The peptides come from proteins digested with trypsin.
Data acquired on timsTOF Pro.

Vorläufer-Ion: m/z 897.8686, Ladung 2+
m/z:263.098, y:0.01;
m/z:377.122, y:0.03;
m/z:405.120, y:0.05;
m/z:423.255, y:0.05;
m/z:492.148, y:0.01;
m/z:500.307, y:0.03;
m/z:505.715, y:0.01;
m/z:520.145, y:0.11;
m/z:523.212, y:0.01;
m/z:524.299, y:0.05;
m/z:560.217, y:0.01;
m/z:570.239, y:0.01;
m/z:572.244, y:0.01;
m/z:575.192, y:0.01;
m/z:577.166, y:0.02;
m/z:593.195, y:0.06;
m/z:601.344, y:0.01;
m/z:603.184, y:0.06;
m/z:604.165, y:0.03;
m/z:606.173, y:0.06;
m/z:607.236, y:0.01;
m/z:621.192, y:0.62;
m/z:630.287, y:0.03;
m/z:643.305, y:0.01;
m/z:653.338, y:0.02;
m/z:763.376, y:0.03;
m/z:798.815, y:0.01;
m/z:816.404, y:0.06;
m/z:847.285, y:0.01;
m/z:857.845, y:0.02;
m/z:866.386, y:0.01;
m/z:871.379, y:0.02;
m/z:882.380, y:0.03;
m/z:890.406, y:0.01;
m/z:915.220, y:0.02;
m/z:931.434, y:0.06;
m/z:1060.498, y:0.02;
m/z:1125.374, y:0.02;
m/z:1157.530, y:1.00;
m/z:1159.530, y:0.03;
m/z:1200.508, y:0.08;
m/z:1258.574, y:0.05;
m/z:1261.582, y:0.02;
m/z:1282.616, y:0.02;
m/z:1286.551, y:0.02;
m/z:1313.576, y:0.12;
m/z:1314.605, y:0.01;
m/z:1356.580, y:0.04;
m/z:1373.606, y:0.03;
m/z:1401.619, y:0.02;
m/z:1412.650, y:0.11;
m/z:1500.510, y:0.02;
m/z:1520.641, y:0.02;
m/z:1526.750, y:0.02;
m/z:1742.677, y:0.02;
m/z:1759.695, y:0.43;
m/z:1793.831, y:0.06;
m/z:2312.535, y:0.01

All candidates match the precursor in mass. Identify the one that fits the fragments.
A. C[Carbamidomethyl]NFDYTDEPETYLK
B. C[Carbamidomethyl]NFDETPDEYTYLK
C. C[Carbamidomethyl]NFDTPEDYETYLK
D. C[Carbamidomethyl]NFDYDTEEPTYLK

The answer is C[Carbamidomethyl]NFDTPEDYETYLK, option C. Ion types: b and y; matched: 5 for A, 6 for B, 9 for C and 4 for D.

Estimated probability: 99%
Ions assigned: 423.255 y3+, 524.299 y4+, 653.338 y5+, 816.404 y6+, 931.434 y7+, 1060.498 y8+, 1157.530 y9+, 1258.574 y10+, 1373.606 y11+, 1520.641 y12+, 1356.580 y11-NH3+, 405.120 b3-NH3+, 520.145 b4-NH3+, 621.192 b5-NH3+, 847.285 b7-NH3+, 1125.374 b9-NH3+